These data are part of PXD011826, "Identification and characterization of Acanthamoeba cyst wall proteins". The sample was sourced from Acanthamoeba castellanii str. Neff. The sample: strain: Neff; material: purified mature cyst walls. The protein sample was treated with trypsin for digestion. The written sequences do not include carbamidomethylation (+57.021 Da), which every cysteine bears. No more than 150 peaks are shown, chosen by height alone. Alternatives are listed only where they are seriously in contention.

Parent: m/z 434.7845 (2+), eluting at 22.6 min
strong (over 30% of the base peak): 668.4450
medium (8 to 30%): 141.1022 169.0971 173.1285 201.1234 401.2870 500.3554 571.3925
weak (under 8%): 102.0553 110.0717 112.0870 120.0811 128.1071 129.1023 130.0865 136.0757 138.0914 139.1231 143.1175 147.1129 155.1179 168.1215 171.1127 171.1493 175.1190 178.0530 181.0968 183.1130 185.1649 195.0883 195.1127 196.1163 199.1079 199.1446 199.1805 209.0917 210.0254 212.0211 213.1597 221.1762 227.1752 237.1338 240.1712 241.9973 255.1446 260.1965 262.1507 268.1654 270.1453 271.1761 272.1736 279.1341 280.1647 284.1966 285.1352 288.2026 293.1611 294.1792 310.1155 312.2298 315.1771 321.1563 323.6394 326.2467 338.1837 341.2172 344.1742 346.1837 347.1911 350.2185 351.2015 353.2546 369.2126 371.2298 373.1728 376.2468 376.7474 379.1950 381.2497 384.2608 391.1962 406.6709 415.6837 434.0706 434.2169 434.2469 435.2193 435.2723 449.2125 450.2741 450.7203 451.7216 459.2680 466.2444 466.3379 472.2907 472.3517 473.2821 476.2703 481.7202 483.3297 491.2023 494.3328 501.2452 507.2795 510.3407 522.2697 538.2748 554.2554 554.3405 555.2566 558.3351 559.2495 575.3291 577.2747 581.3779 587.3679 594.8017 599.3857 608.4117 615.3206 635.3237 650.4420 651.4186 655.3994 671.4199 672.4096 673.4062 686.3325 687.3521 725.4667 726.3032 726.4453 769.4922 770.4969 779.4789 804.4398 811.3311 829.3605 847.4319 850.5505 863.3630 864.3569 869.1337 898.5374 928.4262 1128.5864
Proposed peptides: {"VTPAVIIR": "near certain"}
Elemental formula: C40H73N11O10
Monoisotopic mass: 867.5542 Da
Precursor mass error: +0.3 ppm
Backbone bonds with an ion: 7 of 7
From protein: 60S ribosomal protein L23, putative (ACA1_203760, L8GW62)
Residues: 76-83
Organism: Acanthamoeba castellanii
Neutral mass: 867.554 Da
Order not fixed by the main ion series: none
What each peak is: 112.0870 (imm. R-NH3), 141.1022 (int PA-CO), 143.1175 (int AV-CO), 169.0971 (int PA), 171.1127 (int AV), 173.1285 (a2), 175.1190 (y1), 181.0968 (int TP-H2O), 183.1130 (b2-H2O), 185.1649 (int VI-CO), 199.1079 (int TP), 199.1805 (int II-CO), 201.1234 (b2), 213.1597 (int VI), 227.1752 (int II), 268.1654 (int PAV), 270.1453 (int TPA), 271.1761 (y2-NH3), 280.1647 (b3-H2O), 284.1966 (int AVI), 288.2026 (y2), 326.2467 (int VII), 341.2172 (a4), 351.2015 (b4-H2O), 369.2126 (b4), 376.2468 (y7-H2O 2+), 381.2497 (int PAVI), 384.2608 (y3-NH3), 401.2870 (y3), 450.2741 (b5-H2O), 483.3297 (y4-NH3), 494.3328 (int PAVII), 500.3554 (y4), 571.3925 (y5), 651.4186 (y6-NH3), 668.4450 (y6), 769.4922 (y7), 770.4969 (y7 13C)